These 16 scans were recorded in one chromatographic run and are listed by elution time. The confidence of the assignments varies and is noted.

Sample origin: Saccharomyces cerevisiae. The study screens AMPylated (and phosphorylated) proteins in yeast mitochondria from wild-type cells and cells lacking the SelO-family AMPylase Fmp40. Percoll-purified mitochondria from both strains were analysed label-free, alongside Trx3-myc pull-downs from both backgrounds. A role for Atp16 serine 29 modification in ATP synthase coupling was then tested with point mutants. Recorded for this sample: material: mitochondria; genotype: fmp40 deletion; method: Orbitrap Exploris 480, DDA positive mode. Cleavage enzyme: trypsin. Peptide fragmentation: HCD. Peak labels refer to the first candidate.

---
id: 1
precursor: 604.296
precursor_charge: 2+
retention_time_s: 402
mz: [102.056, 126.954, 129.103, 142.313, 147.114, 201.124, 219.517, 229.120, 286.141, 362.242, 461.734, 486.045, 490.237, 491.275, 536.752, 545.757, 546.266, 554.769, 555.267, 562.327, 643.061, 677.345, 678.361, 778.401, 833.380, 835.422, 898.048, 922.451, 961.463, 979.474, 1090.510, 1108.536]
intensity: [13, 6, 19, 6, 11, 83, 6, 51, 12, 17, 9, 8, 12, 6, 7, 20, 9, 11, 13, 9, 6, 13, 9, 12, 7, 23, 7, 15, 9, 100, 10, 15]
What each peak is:
  102.056 imm(E)
  129.103 y1-H2O+
  147.114 y1+
  201.124 a2+
  229.120 b2+
  286.141 b3+
  362.242 y3+
  461.734 y9++
  490.237 y10++
  491.275 y4+
  545.757 y11-H2O++
  554.769 y11++
  555.267 y11++ 13C
  562.327 y5+
  677.345 y6+
  778.401 y7+
  835.422 y8+
  922.451 y9+
  961.463 y10-H2O+
  979.474 y10+
  1090.510 y11-H2O+
  1108.536 y11+
Likeliest peptide: VEGSGTDAESKK [99%]
Bonds covered: 10 of 11
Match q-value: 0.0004

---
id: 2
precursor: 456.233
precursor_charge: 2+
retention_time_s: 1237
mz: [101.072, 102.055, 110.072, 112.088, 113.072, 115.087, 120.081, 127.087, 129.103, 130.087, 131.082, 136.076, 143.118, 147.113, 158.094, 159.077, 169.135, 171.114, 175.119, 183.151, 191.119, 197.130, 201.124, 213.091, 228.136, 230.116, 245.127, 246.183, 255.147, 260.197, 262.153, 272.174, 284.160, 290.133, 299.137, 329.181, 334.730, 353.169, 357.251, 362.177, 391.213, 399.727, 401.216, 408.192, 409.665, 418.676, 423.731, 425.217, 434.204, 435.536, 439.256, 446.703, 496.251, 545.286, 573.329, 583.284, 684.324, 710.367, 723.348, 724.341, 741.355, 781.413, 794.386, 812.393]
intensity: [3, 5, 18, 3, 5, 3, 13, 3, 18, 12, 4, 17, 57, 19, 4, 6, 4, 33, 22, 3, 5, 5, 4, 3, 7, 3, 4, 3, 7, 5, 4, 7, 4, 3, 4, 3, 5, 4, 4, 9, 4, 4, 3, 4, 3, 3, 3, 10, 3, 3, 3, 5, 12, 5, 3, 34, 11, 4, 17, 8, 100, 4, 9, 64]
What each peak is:
  112.088 imm(R-NH3)
  131.082 int(GT-CO)
  136.076 imm(Y)
  143.118 a2+
  158.094 y1-NH3+
  159.077 int(GT)
  171.114 b2+
  175.119 y1+
  228.136 b3+
  230.116 int(AGT)
  245.127 y2-NH3+
  262.153 y2+
  329.181 b4+
  362.177 y7-H2O++
  408.192 y3-NH3+
  425.217 y3+
  496.251 y4+
  583.284 y5+
  684.324 y6+
  723.348 y7-H2O+
  741.355 y7+
  794.386 y8-H2O+
  812.393 y8+
Likeliest peptide: VAGTSAYSR [99%]
Bonds covered: 8 of 8
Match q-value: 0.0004

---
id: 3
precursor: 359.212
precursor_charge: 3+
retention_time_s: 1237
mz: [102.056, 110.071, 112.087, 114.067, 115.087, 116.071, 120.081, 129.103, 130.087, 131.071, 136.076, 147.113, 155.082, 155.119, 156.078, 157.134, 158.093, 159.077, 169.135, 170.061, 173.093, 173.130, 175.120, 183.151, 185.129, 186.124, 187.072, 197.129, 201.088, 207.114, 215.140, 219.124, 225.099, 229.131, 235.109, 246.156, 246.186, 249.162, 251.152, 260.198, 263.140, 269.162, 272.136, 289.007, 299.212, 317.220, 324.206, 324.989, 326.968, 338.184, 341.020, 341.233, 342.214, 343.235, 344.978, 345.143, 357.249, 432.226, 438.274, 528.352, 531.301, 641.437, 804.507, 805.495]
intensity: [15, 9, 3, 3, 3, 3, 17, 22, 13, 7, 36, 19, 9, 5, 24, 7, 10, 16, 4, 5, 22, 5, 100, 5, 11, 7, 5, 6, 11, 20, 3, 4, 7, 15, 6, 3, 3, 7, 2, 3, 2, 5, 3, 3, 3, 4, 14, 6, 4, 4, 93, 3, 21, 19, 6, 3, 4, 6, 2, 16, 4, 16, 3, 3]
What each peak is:
  102.056 imm(E)
  129.103 y1-H2O+
  130.087 y1-NH3+
  136.076 imm(Y)
  147.113 y1+
  173.093 a2+
  201.088 b2+
  246.186 y2+
  343.235 y3+
  438.274 y8++
  528.352 y5+
  641.437 y6+
  804.507 y7+
Likeliest peptide: AEAYLGKPVK [99%]
Bonds covered: 7 of 9
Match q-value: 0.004

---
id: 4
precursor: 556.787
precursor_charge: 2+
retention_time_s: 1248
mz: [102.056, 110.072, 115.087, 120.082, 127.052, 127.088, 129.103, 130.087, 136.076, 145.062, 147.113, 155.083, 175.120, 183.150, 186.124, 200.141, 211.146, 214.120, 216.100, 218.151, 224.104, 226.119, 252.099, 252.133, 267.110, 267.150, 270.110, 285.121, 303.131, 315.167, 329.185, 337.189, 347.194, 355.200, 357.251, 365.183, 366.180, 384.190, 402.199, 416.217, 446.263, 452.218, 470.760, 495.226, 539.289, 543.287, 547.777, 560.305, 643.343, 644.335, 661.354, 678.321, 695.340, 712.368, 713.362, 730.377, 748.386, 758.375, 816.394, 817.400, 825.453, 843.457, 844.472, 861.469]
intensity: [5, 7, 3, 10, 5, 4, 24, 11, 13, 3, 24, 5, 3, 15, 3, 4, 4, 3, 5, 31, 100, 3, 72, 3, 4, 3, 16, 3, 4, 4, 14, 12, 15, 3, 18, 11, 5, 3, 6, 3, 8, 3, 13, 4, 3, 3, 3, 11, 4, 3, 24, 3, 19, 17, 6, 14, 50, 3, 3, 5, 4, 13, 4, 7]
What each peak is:
  102.056 imm(E)
  127.088 int(GP-CO)
  129.103 y1-H2O+
  130.087 y1-NH3+
  145.062 a2+
  147.113 y1+
  155.083 int(GP)
  183.150 int(PL-CO)
  186.124 int(NV-CO)
  200.141 y2-H2O+
  211.146 int(PL)
  214.120 int(NV)
  216.100 int(TN)
  218.151 y2+
  252.099 b3-H2O+
  267.110 int(S(-18.01)TN-H2O)
  270.110 b3+
  285.121 int(S(-18.01)TN)
  315.167 int(TNV)
  329.185 y3-H2O+
  337.189 int(GPLS(-18.01))
  347.194 y3+
  365.183 b4-H2O+
  384.190 int(S(-18.01)TNV)
  446.263 y4+
  452.218 b5+
  470.760 y9++
  547.777 precursor-H2O++
  560.305 y5+
  643.343 y6-H2O+
  661.354 y6+
  712.368 y7-H2O+
  730.377 y7+
  825.453 y8-H2O+
  843.457 y8+
Likeliest peptide: DGPLS(-18.01)TNVEAK [40%] or DGPLST(-18.01)NVEAK [15%] or D(-18.01)GPLSTNVEAK [10%] or something else [35%]

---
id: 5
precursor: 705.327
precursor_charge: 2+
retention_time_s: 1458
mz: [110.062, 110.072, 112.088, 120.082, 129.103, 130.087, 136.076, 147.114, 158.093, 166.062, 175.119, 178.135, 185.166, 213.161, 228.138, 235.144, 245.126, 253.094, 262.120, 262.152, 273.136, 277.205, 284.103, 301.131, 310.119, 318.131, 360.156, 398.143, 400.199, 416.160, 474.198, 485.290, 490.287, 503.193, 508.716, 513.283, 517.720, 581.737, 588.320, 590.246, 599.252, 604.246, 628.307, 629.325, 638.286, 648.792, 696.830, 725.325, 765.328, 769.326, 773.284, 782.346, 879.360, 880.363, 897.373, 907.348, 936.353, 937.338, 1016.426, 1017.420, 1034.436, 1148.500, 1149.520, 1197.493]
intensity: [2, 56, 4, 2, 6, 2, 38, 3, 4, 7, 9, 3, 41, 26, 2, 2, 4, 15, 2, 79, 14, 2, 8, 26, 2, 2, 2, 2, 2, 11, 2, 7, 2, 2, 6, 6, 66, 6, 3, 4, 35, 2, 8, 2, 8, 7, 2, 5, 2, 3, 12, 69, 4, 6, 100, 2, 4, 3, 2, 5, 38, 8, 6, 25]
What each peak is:
  110.072 imm(H)
  112.088 imm(R-NH3)
  120.082 imm(F)
  136.076 imm(Y)
  158.093 y1-NH3+
  175.119 y1+
  185.166 a2+
  213.161 b2+
  245.126 y2-NH3+
  253.094 int(HD)
  262.120 int(FN)
  262.152 y2+
  273.136 int(YH-CO)
  301.131 int(YH)
  360.156 y3-NH3+
  400.199 int(VYH)
  416.160 int(YHD)
  474.198 y4-NH3+
  485.290 a4+
  508.716 y9-H2O++
  513.283 b4+
  517.720 y9++
  590.246 y10-H2O++
  599.252 y10++
  628.307 b5+
  638.286 y5+
  648.792 y11++
  725.325 y6+
  782.346 y7+
  879.360 y8-H2O+
  897.373 y8+
  1016.426 y9-H2O+
  1034.436 y9+
  1148.500 b10+
  1197.493 y10+
Likeliest peptide: LVYHDGSFNDSR [99%]
Bonds covered: 9 of 11
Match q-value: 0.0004

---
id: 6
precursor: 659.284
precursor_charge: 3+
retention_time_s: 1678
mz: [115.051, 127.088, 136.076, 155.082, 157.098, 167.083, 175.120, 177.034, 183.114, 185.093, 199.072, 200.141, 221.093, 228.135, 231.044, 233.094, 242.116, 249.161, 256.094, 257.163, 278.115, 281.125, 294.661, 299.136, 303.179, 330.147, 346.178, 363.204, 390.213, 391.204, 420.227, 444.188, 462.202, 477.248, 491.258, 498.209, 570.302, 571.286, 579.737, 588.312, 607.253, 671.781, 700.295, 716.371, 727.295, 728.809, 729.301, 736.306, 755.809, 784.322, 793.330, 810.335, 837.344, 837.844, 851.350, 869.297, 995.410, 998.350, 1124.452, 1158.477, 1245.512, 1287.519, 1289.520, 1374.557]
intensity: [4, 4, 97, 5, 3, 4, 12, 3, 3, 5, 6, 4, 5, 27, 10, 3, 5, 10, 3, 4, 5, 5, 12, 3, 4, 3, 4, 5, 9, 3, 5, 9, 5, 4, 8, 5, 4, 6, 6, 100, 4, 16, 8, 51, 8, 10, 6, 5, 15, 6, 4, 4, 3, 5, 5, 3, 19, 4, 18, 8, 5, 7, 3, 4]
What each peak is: nothing assigned
Likeliest peptide: no peptide assigned

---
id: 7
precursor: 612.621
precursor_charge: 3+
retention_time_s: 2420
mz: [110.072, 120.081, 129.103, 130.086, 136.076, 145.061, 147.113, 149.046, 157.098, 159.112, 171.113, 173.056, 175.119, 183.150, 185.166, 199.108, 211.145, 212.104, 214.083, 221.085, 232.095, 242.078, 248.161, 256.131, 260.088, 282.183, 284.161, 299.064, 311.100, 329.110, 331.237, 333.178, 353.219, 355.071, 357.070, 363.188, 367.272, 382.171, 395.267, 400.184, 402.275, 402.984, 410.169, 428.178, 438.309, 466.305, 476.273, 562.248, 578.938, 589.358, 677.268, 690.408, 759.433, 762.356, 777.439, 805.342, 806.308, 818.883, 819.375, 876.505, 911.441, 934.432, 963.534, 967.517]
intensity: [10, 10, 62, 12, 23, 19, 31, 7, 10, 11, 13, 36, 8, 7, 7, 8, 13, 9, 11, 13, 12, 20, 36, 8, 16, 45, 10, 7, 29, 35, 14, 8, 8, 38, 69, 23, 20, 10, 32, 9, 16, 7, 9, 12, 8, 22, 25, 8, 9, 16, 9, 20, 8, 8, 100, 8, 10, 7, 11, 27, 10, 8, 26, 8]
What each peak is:
  120.081 imm(F)
  129.103 y1-H2O+
  130.086 y1-NH3+
  147.113 y1+
  171.113 a2+
  199.108 b2+
  333.178 y3+
  562.248 y5+
  578.938 y15+++
  677.268 y6+
  762.356 y13++
  806.308 y7+
  819.375 y14++
Likeliest peptide: TPNFDDVLKEN(+0.98)NDADK [65%] or TPNFDDVLKENNDADK isolated at M+1 [10%] or something else [25%]

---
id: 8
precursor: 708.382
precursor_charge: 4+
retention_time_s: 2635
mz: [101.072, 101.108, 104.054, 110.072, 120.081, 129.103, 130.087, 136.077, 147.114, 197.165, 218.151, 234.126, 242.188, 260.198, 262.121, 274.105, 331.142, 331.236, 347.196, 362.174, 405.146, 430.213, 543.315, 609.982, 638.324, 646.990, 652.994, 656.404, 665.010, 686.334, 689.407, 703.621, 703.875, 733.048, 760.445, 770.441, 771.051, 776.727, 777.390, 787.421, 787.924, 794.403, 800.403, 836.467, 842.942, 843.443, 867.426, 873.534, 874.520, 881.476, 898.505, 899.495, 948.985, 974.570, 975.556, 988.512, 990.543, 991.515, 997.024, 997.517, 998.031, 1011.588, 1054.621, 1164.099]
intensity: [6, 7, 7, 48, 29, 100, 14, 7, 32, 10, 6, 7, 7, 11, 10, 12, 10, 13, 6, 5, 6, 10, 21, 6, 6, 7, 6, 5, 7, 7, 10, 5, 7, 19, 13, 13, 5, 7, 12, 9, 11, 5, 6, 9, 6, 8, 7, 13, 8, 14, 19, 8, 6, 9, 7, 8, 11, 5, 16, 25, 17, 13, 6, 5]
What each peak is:
  101.072 imm(Q)
  101.108 a1+
  104.054 imm(M)
  110.072 imm(H)
  120.081 imm(F)
  129.103 y1-H2O+
  130.087 y1-NH3+
  147.114 y1+
  234.126 int(NF-CO)
  242.188 b2+
  260.198 y2+
  262.121 int(NF)
  331.236 y3+
  665.010 y20+++
  689.407 b6+
  703.621 precursor-NH3++++
  703.875 precursor-NH3++++ 13C
  733.048 b21+++
  760.445 y8+
  776.727 b22+++
  787.421 y16++
  787.924 y16++ 13C
  800.403 b23+++
  836.467 b7+
  842.942 y17-NH3++
  843.443 y17-NH3++ 13C
  873.534 y9+
  974.570 y10+
  988.512 y20-NH3++
  990.543 b9+
  997.024 y20++
Likeliest peptide: KINFSVFPGHQGGPHNHTIGAMAVALK isolated at M+2 [85%] or KINFSVFPGHQGGPHN(+0.98)HTIGAMAVALK isolated at M+1 [5%] or KINFSVFPGHQ(+0.98)GGPHNHTIGAMAVALK isolated at M+1 [5%]
Bonds covered: 14 of 26
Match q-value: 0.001

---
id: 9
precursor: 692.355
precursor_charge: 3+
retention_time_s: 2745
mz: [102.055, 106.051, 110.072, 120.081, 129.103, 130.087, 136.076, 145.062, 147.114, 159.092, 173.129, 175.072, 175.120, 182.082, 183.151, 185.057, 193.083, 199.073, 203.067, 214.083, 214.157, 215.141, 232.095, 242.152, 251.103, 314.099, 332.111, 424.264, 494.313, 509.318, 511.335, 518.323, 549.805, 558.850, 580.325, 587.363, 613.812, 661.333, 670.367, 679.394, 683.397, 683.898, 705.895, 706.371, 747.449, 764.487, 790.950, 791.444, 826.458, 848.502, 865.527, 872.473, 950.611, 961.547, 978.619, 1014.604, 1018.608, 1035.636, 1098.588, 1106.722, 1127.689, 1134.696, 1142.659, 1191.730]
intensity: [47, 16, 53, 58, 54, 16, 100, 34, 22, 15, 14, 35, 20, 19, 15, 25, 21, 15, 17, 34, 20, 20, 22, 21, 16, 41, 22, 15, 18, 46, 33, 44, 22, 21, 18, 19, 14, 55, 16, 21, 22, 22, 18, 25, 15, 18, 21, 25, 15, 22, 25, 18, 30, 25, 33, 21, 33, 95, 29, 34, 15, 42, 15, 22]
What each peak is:
  102.055 imm(E)
  110.072 imm(H)
  129.103 y1-H2O+
  130.087 y1-NH3+
  136.076 imm(Y)
  147.114 y1+
  175.072 a2+
  185.057 b2-H2O+
  203.067 b2+
  242.152 int(GLA)
  314.099 b3-H2O+
  332.111 b3+
  549.805 y10++
  670.367 y13++
  705.895 y14++
  790.950 y16++
  872.473 y17++
  961.547 y9+
  1098.588 y10+
Likeliest peptide: DSEYGLAAGIHTSNINTALK [90%]
Bonds covered: 8 of 19
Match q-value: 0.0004

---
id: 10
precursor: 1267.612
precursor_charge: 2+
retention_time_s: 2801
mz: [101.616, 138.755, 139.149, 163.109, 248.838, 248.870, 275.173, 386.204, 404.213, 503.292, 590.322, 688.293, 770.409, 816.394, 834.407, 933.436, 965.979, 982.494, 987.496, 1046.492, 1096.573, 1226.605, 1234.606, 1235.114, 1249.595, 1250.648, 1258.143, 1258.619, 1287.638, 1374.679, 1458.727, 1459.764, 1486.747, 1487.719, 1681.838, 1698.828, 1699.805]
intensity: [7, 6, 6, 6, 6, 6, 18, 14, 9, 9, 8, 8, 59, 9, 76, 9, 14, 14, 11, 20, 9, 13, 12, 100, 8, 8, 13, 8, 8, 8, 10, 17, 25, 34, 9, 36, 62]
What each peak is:
  275.173 y2+
  386.204 y3-H2O+
  404.213 y3+
  503.292 y4+
  590.322 y5+
  770.409 y7-CH4SO+
  816.394 y7-H2O+
  834.407 y7+
  982.494 y9-CH4SO+
  987.496 b8+
  1046.492 y9+
  1374.679 y12+
  1486.747 b13+
  1698.828 b15+
Likeliest peptide: WLSTDLRDGNQSLPDPM(+15.99)SVEQK isolated at M+2 [75%] or WLSTDLRDGN(+0.98)QSLPDPM(+15.99)SVEQK isolated at M+1 [10%]

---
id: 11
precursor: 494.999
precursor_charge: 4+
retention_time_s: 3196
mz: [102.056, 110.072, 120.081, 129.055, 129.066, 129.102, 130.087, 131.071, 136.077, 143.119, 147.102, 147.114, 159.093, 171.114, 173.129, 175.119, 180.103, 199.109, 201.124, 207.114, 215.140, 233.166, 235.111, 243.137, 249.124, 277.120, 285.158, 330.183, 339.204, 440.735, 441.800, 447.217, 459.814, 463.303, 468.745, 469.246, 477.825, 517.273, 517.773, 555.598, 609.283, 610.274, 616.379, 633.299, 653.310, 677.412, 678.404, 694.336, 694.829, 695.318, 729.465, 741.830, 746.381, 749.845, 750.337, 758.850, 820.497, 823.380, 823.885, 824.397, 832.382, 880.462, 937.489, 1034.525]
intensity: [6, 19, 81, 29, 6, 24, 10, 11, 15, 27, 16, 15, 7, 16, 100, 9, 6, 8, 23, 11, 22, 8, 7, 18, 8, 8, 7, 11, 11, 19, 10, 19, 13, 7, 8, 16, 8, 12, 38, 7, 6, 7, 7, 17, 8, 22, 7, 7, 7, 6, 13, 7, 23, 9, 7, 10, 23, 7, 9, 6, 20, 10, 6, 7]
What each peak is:
  102.056 imm(E)
  110.072 imm(H)
  120.081 imm(F)
  129.102 y1-H2O+
  130.087 y1-NH3+
  147.114 y1+
  173.129 a2+
  201.124 b2+
  447.217 y4+
  468.745 b9-H2O++
  609.283 y12++
  694.336 y14++
  749.845 y15-H2O++
  750.337 y7-H2O+
  758.850 y15++
  823.380 y16-H2O++
  823.885 y16-NH3++
  832.382 y16++
Likeliest peptide: ISIFEAVHGSAPDIAGQDK with a sodium ion in place of a proton (+21.982 Da); the site is not settled [40%] or something else [60%]

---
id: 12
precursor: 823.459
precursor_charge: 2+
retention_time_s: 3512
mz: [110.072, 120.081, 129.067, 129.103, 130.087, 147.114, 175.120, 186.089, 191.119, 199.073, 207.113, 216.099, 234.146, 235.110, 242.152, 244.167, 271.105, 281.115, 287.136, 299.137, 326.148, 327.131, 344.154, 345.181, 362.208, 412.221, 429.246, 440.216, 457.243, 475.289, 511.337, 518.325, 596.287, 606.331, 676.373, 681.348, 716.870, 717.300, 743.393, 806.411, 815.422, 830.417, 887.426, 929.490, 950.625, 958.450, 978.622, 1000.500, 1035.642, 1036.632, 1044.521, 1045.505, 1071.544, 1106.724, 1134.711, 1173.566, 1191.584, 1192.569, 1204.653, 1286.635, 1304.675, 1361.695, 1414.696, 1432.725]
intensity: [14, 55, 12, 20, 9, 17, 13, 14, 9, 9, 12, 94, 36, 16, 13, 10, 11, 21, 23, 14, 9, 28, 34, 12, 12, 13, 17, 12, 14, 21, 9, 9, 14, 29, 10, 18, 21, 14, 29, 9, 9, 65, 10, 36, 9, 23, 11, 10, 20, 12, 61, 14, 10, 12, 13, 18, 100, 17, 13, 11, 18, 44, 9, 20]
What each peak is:
  120.081 imm(F)
  242.152 b2+
  281.115 y2+
  511.337 b4+
  518.325 b10++
  950.625 a9+
  978.622 b9+
  1035.642 b10+
  1134.711 b11+
Likeliest peptide: QLLRPGVTLGVGSSFD [55%] or something else [45%]

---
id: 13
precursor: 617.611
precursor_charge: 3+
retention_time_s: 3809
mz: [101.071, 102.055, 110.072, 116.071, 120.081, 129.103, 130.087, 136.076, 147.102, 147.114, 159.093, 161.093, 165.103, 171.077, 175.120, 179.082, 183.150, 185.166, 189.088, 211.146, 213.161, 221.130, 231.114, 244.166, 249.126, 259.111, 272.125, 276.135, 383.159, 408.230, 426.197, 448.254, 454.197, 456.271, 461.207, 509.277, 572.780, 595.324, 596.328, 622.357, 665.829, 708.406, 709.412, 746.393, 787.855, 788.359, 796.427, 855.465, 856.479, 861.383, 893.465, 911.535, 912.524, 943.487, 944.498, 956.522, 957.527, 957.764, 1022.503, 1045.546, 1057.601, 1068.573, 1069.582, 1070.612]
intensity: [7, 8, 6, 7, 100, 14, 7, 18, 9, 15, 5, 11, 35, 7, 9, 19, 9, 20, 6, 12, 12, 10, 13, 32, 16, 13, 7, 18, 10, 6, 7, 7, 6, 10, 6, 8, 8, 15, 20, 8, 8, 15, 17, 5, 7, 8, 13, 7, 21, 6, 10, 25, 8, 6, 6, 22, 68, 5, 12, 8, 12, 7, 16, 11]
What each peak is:
  102.055 a1+
  110.072 imm(H)
  120.081 imm(F)
  129.103 y1-H2O+
  130.087 y1-NH3+
  147.114 y1+
  159.093 imm(W)
  244.166 y2+
  249.126 a2+
  259.111 b2-H2O+
  572.780 y10++
  665.829 y11++
  787.855 y13++
  788.359 y13++ 13C
  861.383 y14++
Likeliest peptide: EFDEWVVPEHMLGPK plus a calcium ion in place of two protons (+37.947 Da), site not determined [40%] or something else [60%]

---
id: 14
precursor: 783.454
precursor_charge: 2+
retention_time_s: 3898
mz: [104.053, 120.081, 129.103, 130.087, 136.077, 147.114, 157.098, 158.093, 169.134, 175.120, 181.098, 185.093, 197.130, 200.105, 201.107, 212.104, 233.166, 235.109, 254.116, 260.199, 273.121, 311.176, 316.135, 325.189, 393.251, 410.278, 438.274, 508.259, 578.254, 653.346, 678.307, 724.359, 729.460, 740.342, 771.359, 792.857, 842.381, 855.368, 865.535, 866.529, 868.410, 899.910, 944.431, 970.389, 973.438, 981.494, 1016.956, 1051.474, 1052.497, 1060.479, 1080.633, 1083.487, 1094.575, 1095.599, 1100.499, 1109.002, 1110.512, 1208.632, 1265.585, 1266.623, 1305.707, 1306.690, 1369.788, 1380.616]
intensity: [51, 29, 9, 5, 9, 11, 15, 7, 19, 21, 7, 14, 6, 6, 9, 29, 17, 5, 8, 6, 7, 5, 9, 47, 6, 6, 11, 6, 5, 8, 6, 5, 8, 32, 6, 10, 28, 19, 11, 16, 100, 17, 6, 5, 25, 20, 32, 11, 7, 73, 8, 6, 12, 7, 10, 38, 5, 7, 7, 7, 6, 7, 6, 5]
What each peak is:
  129.103 y1-H2O+
  130.087 y1-NH3+
  147.114 y1+
  169.134 a2+
  197.130 b2+
  260.199 y2+
  311.176 b3+
  724.359 b7+
  729.460 y7+
  1094.575 b11+
  1306.690 b13+
  1369.788 y13+
Likeliest peptide: PVNDANLLGAEVLIK [60%] or something else [40%]

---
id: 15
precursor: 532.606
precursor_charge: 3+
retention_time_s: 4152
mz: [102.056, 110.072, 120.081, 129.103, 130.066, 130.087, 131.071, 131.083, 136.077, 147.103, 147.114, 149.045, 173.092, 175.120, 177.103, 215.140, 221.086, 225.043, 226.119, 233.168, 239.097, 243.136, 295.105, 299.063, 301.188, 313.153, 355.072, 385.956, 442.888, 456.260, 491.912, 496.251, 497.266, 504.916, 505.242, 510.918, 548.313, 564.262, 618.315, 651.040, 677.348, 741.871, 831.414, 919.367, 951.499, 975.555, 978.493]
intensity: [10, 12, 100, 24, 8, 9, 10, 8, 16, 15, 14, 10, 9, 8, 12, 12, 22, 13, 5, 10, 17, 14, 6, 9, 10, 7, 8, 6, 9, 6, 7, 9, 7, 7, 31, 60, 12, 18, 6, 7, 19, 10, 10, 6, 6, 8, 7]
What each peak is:
  102.056 imm(E)
  120.081 imm(F)
  175.120 y1+
  215.140 a2+
  243.136 b2+
  505.242 y5+
  564.262 y10++
  618.315 y6+
  677.348 y12++
  741.871 y13++
  831.414 b7+
  978.493 b8+
Likeliest peptide: LELIPENFIGEGSR, carrying a sodium ion in place of a proton (+21.982 Da) at an undetermined site [90%]

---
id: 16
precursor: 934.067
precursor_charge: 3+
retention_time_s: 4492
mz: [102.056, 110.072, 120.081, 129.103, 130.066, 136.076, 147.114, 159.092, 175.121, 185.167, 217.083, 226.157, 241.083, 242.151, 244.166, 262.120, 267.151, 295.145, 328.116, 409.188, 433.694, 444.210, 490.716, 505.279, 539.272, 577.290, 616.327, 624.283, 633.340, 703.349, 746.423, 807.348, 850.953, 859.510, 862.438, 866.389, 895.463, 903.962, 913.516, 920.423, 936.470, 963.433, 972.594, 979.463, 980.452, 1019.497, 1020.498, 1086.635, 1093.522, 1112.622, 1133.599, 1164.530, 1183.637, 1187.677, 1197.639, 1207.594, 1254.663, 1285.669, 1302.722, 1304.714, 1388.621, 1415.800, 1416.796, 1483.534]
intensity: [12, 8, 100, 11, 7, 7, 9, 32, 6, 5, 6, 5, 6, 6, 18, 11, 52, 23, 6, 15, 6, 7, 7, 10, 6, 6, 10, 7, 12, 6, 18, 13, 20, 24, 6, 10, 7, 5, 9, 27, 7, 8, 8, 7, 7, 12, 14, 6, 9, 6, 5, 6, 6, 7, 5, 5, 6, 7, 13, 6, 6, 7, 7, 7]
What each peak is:
  102.056 a1+
  129.103 y1-H2O+
  147.114 y1+
  159.092 imm(W)
  217.083 b2+
  328.116 b3-H2O+
  577.290 y5+
  807.348 y7+
  920.423 y8+
  1019.497 y9+
  1020.498 y9+ 13C
Likeliest peptide: ESEEGESEPIEEDWLVLDDAEETK and a sodium ion in place of a proton (+21.982 Da), position not fixed by the fragments [40%] or something else [60%]